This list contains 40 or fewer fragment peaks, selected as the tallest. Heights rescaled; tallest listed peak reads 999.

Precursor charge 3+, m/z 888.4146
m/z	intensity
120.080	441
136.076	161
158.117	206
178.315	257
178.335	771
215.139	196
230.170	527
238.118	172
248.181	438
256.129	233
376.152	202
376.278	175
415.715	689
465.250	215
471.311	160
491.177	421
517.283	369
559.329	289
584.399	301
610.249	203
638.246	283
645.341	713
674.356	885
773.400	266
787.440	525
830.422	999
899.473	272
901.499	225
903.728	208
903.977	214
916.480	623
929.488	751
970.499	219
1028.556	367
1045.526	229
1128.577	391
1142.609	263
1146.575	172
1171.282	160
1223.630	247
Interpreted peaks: {"517.283": "b3 +[+229.1629]-DTA", "645.341": "b4 +Q", "773.400": "b5 +Q", "830.422": "b6 +G", "929.488": "b7 +V", "1028.556": "b8 +V", "1142.609": "b9 +N", "901.499": "a7", "376.152": "int PYD", "491.177": "int PYDD", "638.246": "int PYDDF", "120.080": "imm F", "136.076": "imm Y", "230.170": "cleaved tag"}
Interpretation: [+229.1629]-DTAQQGVVNFPYDDFIQC[+57.0215]VMS, probable, 90%
Protein's organism: Homo sapiens
Observed mass: 2662.222 Da
Specificity: one end was not made by the enzyme
Order taken from the database: D1-A3, F10-S21

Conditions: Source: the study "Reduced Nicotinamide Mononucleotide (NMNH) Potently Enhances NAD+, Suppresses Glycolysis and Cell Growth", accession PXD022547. Species: Homo sapiens. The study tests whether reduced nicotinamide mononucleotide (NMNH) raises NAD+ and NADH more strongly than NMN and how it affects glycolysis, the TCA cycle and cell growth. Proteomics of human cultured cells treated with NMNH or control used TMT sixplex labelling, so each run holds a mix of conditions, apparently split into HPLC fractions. Sample details: material: cultured cells. Proteolytic enzyme: trypsin. Acquired on Orbitrap Fusion Lumos with HCD.